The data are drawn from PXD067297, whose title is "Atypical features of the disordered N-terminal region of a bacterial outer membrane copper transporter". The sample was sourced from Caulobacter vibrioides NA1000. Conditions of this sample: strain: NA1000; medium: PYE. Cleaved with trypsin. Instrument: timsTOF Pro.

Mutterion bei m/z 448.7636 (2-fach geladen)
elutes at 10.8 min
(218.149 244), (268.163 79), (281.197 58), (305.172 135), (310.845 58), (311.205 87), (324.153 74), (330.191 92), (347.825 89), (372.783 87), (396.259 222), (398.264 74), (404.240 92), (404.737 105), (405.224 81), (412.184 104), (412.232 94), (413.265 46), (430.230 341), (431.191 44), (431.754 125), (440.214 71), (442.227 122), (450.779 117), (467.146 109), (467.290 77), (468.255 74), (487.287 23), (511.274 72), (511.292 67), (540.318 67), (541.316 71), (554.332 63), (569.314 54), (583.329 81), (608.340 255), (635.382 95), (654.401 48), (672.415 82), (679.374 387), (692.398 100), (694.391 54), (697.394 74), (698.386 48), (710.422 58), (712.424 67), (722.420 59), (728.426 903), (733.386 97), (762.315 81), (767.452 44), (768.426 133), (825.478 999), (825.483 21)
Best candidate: APGLKPDAK, good, 95%
Mods: none; Formula: C40H69N11O12; Precursor error: -0.1 ppm; Protein's organism: Caulobacter vibrioides; Measured neutral mass: 895.513 Da
Peaks accounted for:
  728.43 y7
  679.37 b7
  430.23 y4
  608.34 internal-PGLKPD
  218.15 y2
  396.26 internal-PGLK
  404.74 y8-17(2+)
  733.39 b8-17
  404.24 y8-18(2+)
  268.16 internal-PGL
  467.29 b5
  540.32 y5-18
  710.42 y7-18
  825.48 y8